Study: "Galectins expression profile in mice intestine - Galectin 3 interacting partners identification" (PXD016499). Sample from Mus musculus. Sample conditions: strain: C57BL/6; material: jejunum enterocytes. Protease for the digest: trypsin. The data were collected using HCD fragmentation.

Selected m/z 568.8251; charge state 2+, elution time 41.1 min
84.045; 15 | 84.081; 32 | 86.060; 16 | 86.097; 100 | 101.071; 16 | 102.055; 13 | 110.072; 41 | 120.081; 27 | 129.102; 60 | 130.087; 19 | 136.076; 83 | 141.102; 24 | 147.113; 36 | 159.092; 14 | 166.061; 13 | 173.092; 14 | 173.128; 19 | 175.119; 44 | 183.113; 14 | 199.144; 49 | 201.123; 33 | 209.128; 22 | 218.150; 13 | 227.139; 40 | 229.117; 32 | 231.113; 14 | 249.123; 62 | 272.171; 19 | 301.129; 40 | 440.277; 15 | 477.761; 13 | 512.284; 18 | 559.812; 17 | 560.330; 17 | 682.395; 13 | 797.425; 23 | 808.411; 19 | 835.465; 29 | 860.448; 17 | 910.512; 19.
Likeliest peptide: (+26)-LSLDELHRK
ID confidence: 0.50
Identified fragments:
m/z 84.045: immonium E-H2O
m/z 84.081: immonium K-NH3
m/z 86.097: immonium L/I
m/z 102.055: immonium E
m/z 110.072: immonium H
m/z 129.102: y1-H2O
m/z 130.087: y1-NH3
m/z 147.113: y1
m/z 199.144: a2
m/z 209.128: b2-H2O
m/z 227.139: b2
m/z 440.277: y3
m/z 682.395: y5
m/z 797.425: y6
m/z 910.512: y7